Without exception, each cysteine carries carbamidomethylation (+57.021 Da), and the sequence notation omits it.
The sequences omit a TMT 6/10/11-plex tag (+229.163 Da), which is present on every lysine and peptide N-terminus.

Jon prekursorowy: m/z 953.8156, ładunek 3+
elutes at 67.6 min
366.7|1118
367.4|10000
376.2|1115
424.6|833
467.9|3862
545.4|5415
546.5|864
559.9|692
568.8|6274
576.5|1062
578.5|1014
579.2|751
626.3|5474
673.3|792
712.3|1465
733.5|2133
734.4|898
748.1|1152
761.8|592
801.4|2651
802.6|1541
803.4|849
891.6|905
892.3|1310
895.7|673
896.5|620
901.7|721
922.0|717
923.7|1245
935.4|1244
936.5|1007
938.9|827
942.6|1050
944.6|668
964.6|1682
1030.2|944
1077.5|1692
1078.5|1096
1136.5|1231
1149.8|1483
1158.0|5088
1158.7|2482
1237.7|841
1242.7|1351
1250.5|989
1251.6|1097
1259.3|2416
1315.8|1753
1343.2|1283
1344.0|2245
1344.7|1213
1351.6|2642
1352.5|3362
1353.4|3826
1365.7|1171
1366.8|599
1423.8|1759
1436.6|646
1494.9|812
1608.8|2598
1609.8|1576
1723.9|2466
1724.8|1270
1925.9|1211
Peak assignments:
376.2,y1
733.5,y2
367.4,y2 2+
935.4,y4
1136.5,y6
568.8,y6 2+
1251.6,y7
626.3,y7 2+
1423.8,y9
712.3,y9 2+
1494.9,y10
748.1,y10 2+
892.3,y12 2+
1030.2,y14 2+
1158.0,y17 2+
1259.3,y19 2+
545.4,b3
673.3,b5
801.4,b6
964.6,b7
1077.5,b8
1237.7,b9
1365.7,b10
1436.6,b11
1608.8,b13
1723.9,b14
1242.7,b19 2+
559.9,y6-H2O 2+
546.5,b3 isotope
734.4,y2 isotope
802.6,b6 isotope
1078.5,b8 isotope
1609.8,b13 isotope
1724.8,b14 isotope
Suggested sequence: LSDAGQYLCQAGDDSNSN[Deamidated]KK (highly likely); or LSDAGQYLCQAGDDSN[Deamidated]SNKK (less likely)
Calculated mass: 2858.4325 Da
Precursor mass error: -2.6 ppm
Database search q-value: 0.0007
Organism: Homo sapiens
Observed mass: 2858.425 Da
Order taken from the database: S2-D3, A4-G5, G12-D13, S15-N16, S17-N18

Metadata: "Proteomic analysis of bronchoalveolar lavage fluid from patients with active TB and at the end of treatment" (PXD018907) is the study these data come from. Sample origin: Homo sapiens. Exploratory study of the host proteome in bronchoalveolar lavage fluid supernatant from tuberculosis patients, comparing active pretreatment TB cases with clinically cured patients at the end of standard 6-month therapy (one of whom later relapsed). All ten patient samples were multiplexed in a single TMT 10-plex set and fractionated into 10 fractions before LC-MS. Experimental condition: material: bronchoalveolar lavage fluid supernatant; mixed groups: active TB pretreatment and end of treatment in one TMT set; extract: albumin and IgG depleted, C18 StageTip fractionated peptides; fraction: fraction 4. Enzymatic digestion was performed using trypsin. Peptides were fragmented with CID and the spectra were recorded on Orbitrap Fusion Lumos. Fragment tolerance: 0.5 m/z.